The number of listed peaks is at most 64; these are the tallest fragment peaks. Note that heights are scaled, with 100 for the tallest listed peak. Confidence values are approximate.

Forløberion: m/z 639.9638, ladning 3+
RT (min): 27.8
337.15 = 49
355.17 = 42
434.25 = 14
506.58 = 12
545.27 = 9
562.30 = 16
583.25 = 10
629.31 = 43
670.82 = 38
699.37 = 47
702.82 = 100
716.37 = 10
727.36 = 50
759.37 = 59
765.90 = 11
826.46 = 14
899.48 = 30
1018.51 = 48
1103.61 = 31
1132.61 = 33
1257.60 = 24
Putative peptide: EDGVIM[+15.9949]NDETVHQLC[+71.0371]K (uncertain, 40%); none of these (uncertain, 60%)
Observed mass: 1916.870 Da
Labelled peaks:
y3	434.25
y4-NH3	545.27
y10^2	629.31
y5	699.37
y11^2	702.82
y12-CH4SO^2	727.36
y12^2	759.37
y7	899.48
y10	1257.60

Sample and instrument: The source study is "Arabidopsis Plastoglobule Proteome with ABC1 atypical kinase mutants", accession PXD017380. Taxonomy: Arabidopsis thaliana. Conditions of this sample: strain: Col-0; time: 2.5 weeks growth; medium: soil, 16 hour photoperiod. Protease used: trypsin. Tandem mass spectra were obtained on Q Exactive.